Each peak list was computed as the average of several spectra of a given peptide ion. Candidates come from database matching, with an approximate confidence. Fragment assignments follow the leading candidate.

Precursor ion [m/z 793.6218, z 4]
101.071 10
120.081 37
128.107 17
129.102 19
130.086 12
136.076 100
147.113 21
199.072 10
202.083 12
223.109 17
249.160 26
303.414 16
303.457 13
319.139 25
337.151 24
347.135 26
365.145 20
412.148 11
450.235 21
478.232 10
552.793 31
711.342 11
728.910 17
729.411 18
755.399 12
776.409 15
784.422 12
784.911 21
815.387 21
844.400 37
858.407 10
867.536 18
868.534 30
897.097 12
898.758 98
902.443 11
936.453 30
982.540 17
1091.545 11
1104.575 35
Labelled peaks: y1 147.113 | y10 1104.575 | y10²⁺ 552.793 | y23³⁺ 844.400 | y24³⁺ 898.758 | y25³⁺ 936.453 | b3 202.083 | b4 365.145 | b5 478.232 | y1-H2O 129.102 | y1-NH3 130.086 | b4-H2O 347.135 | a4 337.151 | a5 450.235 | immonium F 120.081 | immonium Y 136.076
First choice: GGSYIYSSEEGFRDDIGSFPNGERAIGYK
Probability: 0.90
Calculated mass: 3170.4581 Da | Share of listed intensity explained: 58% | Cleavages seen: 6 of 28 | Taxon: Escherichia coli | Residues whose order the peaks leave open: G1-S3, S7-F19, P20-Y28

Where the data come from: Organism: Escherichia coli. Fragmentation type: HCD.